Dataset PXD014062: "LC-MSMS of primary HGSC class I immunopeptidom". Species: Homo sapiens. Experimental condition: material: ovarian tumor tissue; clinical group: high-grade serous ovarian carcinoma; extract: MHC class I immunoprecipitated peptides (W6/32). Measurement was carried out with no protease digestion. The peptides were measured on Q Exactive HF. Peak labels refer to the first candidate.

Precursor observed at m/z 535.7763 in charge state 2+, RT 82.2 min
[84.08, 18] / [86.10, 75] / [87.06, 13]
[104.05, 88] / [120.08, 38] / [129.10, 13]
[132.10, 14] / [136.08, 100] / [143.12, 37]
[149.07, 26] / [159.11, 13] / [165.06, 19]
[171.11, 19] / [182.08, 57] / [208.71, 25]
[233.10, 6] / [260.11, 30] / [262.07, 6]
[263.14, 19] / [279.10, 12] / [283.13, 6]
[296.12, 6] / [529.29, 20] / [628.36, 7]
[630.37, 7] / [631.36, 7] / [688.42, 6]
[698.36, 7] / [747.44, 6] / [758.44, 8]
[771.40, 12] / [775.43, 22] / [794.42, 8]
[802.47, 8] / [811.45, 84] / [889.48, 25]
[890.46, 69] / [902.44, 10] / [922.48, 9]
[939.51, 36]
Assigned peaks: 182.08 = y1+, 296.12 = y2+, 698.36 = y5+, 811.45 = y6+, 939.51 = y7+, 260.11 = b2+, 529.29 = b4+, 628.36 = b5+, 775.43 = b6+, 889.48 = b7+, 279.10 = y2-NH3+, 794.42 = y6-NH3+, 922.48 = y7-NH3+, 747.44 = a6+, 86.10 = imm(L/I), 87.06 = imm(N), 104.05 = imm(M), 120.08 = imm(F), 136.08 = imm(Y)
First choice: MQIRVFNY [firm]
Modifications: none
Chemical formula: C49H75N13O12S
Calculated mass: 1069.5379 Da
Precursor mass error: +0.2 ppm
Intensity explained: 65%
Backbone bonds with an ion: 7 of 7
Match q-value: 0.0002
Protein's organism: Homo sapiens
Neutral mass: 1069.538 Da